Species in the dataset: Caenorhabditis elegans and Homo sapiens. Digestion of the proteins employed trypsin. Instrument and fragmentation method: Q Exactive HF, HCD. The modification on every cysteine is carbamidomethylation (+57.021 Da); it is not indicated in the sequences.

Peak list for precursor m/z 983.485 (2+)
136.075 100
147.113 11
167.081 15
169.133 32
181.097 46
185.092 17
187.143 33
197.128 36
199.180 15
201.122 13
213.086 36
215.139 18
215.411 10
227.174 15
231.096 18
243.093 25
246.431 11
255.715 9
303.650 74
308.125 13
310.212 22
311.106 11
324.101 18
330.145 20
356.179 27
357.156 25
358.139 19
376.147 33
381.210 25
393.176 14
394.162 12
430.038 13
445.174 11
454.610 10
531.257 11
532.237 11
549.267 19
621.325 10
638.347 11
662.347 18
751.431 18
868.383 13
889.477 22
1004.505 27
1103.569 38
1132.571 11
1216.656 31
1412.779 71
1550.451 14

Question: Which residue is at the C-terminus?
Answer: That is lysine (K).

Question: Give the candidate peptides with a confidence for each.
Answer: ETYCPVIVDNLIQ[+0.9840]LCK, 90%

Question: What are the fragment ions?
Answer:
m/z 147.113: y1
m/z 549.267: y4
m/z 662.347: y5
m/z 889.477: y7
m/z 1004.505: y8
m/z 1103.569: y9
m/z 1216.656: y10
m/z 1412.779: y12
m/z 231.096: b2
m/z 394.162: b3
m/z 531.257: y4-H2O
m/z 532.237: y4-NH3
m/z 213.086: b2-H2O
m/z 376.147: b3-H2O
m/z 310.212: int(PVI)
m/z 357.156: int(CPV)
m/z 638.347: int(PVIVDN)
m/z 136.075: imm(Y)

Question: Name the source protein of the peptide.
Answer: Large ribosomal subunit protein mL37 (MRPL37, Q9BZE1, Homo sapiens), residues 174 to 189.